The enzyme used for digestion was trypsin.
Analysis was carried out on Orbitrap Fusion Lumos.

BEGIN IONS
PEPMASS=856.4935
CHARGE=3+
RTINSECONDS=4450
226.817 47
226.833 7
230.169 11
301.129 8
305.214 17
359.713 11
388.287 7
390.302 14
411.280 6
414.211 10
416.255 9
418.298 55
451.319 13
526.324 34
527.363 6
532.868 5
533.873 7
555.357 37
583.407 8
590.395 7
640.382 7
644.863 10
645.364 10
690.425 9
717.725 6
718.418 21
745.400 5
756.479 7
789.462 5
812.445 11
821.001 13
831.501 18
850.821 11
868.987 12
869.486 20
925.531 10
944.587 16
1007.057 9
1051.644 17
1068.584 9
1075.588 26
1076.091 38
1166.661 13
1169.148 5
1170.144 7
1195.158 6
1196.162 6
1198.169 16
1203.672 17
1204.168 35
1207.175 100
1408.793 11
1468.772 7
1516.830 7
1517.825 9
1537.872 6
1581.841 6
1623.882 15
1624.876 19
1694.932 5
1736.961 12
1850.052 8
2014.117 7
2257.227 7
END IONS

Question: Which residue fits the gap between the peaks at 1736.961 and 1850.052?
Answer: The residue mass of leucine or isoleucine (L/I) is 113.084, which matches the gap of 113.091.

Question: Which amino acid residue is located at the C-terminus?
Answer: Lysine, written K.

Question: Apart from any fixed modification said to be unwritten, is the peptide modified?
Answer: Yes - a TMTpro tag on the N-terminus and a TMTpro tag on K16.

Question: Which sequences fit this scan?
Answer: (tmtpro)-LHYLLSQELDTETIRK(tmtpro) 0.99

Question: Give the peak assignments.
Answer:
ion	m/z
internal-HY	301.129
intact tag	305.214
b3^2+	359.713
a1	390.302
y4^2+	411.280
internal-HYL	414.211
b4^2+	416.255
b1	418.298
y1	451.319
y6^2+	526.324
a2	527.363
b2	555.357
y2-17	590.395
y8^2+	640.382
b8^2+	644.863
b8^2+ isotope	645.364
a3	690.425
b3	718.418
y11^2+	812.445
b4	831.501
p-17^3+	850.821
y12^2+	868.987
y12^2+ isotope	869.486
y13^2+	925.531
b5	944.587
y14^2+	1007.057
y6	1051.644
y15^2+	1075.588
y15^2+ isotope	1076.091
y7	1166.661
y9	1408.793
b10	1516.830
b10 isotope	1517.825
y11	1623.882
y11 isotope	1624.876
y12	1736.961
y13	1850.052

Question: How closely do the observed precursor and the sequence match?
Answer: theoretical_mz=856.4945; error=-1.1 ppm.

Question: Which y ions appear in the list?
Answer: y1, y4, y6, y7, y8, y9, y11, y12, y13, y14 and y15.